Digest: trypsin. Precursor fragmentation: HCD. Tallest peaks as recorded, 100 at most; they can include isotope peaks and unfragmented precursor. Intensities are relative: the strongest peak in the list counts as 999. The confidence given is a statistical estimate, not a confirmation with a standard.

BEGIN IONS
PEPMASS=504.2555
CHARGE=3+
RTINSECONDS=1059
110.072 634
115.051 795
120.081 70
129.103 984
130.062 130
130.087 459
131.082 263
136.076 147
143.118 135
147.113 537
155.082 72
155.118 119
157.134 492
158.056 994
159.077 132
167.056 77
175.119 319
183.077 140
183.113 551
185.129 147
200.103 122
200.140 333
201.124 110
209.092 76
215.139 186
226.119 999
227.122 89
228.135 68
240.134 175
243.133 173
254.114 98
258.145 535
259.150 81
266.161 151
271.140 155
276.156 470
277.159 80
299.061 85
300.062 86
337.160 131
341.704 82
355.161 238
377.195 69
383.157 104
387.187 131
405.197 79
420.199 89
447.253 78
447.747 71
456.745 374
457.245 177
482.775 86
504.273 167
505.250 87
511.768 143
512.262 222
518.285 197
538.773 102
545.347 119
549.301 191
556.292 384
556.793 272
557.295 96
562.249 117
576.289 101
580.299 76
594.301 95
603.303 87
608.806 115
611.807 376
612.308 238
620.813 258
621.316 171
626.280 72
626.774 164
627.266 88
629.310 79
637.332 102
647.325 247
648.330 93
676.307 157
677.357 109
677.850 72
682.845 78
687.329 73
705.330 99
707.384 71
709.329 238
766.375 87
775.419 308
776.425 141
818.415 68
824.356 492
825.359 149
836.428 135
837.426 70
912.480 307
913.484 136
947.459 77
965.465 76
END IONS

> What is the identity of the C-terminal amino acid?
Lysine, i.e. K.

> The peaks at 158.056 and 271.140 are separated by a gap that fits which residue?
A residue mass of 113.084, that of leucine or isoleucine (L/I), matches the observed gap of 113.084.

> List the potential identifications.
(carb)-NLEAQHKELEEK
Confidence in the match: confident
Alternatives: none

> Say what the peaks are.
* 158.056 = b1
* 129.103 = y1-18
* 110.072 = imm H
* 147.113 = y1
* 258.145 = y2-18
* 276.156 = y2
* 130.087 = y1-17
* 556.292 = y9(2+)
* 611.807 = y10-18(2+)
* 456.745 = y7(2+)
* 775.419 = y6
* 912.480 = y7
* 556.793 = y9(2+)+i
* 620.813 = y10(2+)
* 647.325 = y5
* 612.308 = y10-18(2+)+i
* 512.262 = y8-17(2+)
* 518.285 = y4
* 457.245 = y7(2+)+i
* 621.316 = y10(2+)+i
* 271.140 = b2
* 511.768 = y8-18(2+)
* 776.425 = y6+i
* 913.484 = y7+i
* 387.187 = y3-18
* 337.160 = internal AQH
* 130.062 = a1
* 677.357 = y11(2+)
* 383.157 = b3-17
* 254.114 = b2-17
* 557.295 = y9(2+)+2i
* 648.330 = y5+i
* 259.150 = y2-18+i
* 277.159 = y2+i
* 629.310 = y5-18
* 405.197 = y3

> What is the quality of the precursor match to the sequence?
Since the calculated m/z is 504.2547, the error works out to +1.5 ppm.

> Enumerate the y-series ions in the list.
y1, y2, y3, y4, y5, y6, y7, y9, y10 and y11.

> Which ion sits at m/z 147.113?
mz=147.113; ion=y1; description=the last residue (K), charge 1+

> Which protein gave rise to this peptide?
Septin-7 (SEPTIN7, Q16181), residues 389 to 400.